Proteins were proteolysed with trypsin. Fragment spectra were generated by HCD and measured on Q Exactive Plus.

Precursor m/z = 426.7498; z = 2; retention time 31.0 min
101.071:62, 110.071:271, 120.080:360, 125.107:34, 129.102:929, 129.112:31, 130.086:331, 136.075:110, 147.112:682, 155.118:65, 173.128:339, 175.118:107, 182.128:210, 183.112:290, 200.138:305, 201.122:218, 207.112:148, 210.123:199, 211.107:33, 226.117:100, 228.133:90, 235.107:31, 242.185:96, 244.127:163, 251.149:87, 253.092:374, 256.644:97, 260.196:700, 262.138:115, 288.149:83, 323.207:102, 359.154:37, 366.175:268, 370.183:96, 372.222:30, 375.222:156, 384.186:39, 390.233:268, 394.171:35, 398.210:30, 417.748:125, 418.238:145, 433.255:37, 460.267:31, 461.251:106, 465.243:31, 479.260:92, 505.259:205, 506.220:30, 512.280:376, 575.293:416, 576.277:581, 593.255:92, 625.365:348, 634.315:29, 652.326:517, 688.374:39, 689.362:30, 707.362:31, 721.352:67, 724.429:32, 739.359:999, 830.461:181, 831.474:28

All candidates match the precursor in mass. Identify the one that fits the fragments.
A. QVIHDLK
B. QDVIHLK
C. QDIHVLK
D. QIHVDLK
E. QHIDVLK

A, namely QVIHDLK. Matches (b and y ions) = 8 for A, 3 for B, 3 for C, 4 for D and 3 for E.

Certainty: confident, 99%
Assigned peaks: 101.07 (a(1)); 110.07 (immonium H); 129.10 (y(1)-H2O); 130.09 (y(1)-NH3); 147.11 (y(1)); 200.14 (a(2)); 210.12 (b(2)-H2O); 211.11 (b(2)-NH3); 228.13 (b(2)); 242.19 (y(2)-H2O); 251.15 (internal-IH); 253.09 (internal-HD); 256.64 (y(4)++); 260.20 (y(2)); 288.15 (b(5)-H2O++); 323.21 (b(3)-H2O); 366.18 (internal-IHD); 375.22 (y(3)); 417.75 (precursor-H2O++); 418.24 (precursor-NH3++); 460.27 (b(4)-H2O); 461.25 (b(4)-NH3); 465.24 (internal-VIHD); 479.26 (internal-IHDL); 512.28 (y(4)); 575.29 (b(5)-H2O); 576.28 (b(5)-NH3); 625.37 (y(5)); 688.37 (b(6)-H2O); 689.36 (b(6)-NH3); 724.43 (y(6))